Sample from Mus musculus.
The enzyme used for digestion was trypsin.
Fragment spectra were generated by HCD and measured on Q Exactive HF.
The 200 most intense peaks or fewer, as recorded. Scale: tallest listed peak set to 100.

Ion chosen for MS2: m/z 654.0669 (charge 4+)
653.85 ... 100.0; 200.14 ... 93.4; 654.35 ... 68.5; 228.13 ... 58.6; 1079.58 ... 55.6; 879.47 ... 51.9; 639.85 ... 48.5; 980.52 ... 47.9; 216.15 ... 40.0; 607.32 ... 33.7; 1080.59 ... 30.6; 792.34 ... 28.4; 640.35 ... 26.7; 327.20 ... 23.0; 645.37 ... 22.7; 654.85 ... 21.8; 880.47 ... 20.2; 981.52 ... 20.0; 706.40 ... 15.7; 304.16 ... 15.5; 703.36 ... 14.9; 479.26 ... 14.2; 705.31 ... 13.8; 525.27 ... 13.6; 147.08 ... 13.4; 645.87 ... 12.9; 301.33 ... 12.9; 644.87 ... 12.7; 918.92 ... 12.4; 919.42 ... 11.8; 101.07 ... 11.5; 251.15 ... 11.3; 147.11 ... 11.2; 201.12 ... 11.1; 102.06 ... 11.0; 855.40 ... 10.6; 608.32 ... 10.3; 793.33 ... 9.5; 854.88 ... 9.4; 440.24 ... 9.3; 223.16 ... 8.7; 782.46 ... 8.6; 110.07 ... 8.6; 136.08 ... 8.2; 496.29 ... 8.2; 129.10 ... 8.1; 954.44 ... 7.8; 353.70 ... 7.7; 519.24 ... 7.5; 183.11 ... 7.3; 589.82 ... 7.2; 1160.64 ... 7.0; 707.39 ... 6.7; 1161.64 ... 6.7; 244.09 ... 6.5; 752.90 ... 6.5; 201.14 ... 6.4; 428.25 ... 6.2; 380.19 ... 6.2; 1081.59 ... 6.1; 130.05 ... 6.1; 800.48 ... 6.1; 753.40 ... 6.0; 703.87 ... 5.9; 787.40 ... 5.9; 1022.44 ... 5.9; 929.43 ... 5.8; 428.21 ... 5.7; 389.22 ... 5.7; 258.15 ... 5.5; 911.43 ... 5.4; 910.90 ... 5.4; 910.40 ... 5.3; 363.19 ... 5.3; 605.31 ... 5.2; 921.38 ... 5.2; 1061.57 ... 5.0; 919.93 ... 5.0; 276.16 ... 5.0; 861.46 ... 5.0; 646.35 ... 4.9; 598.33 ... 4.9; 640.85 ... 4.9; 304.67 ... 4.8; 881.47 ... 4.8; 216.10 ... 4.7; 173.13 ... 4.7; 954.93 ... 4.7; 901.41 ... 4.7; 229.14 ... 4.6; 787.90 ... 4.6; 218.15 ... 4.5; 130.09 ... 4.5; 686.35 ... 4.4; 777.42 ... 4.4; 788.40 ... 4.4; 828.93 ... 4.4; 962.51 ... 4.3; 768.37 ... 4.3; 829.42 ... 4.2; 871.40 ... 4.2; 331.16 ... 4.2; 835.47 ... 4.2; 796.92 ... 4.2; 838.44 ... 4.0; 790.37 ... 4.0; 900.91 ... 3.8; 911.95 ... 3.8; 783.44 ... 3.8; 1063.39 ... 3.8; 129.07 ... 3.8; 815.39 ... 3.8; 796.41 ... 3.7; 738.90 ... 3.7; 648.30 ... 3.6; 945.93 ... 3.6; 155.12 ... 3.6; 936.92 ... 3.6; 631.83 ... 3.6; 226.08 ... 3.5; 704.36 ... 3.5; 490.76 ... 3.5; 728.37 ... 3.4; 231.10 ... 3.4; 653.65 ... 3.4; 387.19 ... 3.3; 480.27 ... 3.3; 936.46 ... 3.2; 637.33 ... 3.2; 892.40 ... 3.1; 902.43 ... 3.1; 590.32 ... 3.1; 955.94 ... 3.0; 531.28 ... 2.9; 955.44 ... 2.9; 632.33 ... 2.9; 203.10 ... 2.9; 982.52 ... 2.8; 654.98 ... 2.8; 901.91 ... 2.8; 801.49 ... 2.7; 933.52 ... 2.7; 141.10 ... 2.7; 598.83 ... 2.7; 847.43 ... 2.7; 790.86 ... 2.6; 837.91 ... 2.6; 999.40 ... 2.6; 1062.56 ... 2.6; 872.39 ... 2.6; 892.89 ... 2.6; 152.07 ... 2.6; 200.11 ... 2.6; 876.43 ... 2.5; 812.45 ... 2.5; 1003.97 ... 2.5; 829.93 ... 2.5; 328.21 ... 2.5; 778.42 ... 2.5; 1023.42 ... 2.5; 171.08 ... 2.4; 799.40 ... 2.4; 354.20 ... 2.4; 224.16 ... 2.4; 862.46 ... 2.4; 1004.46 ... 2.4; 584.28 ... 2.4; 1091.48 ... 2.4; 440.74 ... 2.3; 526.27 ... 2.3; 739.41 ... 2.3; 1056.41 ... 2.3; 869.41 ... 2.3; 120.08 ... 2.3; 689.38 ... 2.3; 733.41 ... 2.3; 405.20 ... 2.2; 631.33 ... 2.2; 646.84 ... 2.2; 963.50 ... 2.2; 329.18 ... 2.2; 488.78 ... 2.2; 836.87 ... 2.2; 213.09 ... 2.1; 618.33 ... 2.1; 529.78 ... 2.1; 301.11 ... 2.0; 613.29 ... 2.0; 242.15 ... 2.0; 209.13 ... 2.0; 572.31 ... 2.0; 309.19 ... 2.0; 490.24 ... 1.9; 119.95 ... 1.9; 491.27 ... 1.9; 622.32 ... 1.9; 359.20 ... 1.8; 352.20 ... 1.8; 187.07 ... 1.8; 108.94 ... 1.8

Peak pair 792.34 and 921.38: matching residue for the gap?
A difference of 129.04 is observed; it matches glutamate (E), residue mass 129.04.

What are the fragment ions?
147.11: y1 +K, 276.16: y2 +E, 405.20: y3 +E, 203.10: y3++, 519.24: y4 +N, 648.30: y5 +E, 705.31: y6 +G, 792.34: y7 +S, 921.38: y8 +E, 1022.44: y9 +T, 790.37: y14++, 854.88: y15++ +E, 918.92: y16++ +Q, 954.44: y17++ +A, 1003.97: y18++ +V, 251.15: b2 +HI, 380.19: b3 +E, 479.26: b4 +V, 607.32: b5 +Q, 304.16: b5++, 706.40: b6 +V, 353.70: b6++, 777.42: b7 +A, 389.22: b7++, 646.35: b11++, 703.36: b12++ +N, 752.90: b13++ +V, 796.41: b14++ +S, 531.28: b14+++, 129.10: y1-H2O, 130.09: y1-NH3, 258.15: y2-H2O, 387.19: y3-H2O, 910.40: y16-NH3++, 945.93: y17-NH3++, 689.38: b6-NH3, 637.33: b11-H2O++, 787.40: b14-H2O++, 838.44: b15-NH3++, 223.16: a2, 352.20: a3, 301.11: int. GEN, 327.20: int. VQV, 101.07: imm. Q, 102.06: imm. E, 110.07: imm. H, 224.16: a2 iso1, 304.67: b5++ iso1, 328.21: int. VQV iso1, 354.20: b6++ iso1, 480.27: b4 iso1, 608.32: b5 iso1, 703.87: b12++ iso1, 753.40: b13++ iso1, 778.42: b7 iso1, 787.90: b14-H2O++ iso1, 788.40: b14-H2O++ iso2, 790.86: y14++ iso1, 796.92: b14++ iso1, 910.90: y16-NH3++ iso1, 919.42: y16++ iso1, 919.93: y16++ iso2, 954.93: y17++ iso1

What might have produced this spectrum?
HIEVQVAQETRNVSTESGENEEK, confident, 99%

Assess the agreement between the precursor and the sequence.
That is an error of +2.7 ppm, since the calculated m/z is 654.0651.

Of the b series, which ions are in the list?
b2, b3, b4, b5, b6, b7, b11, b12, b13 and b14.

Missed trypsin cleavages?
1, namely after R11.

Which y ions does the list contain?
y1, y2, y3, y4, y5, y6, y7, y8, y9, y14, y15, y16, y17 and y18.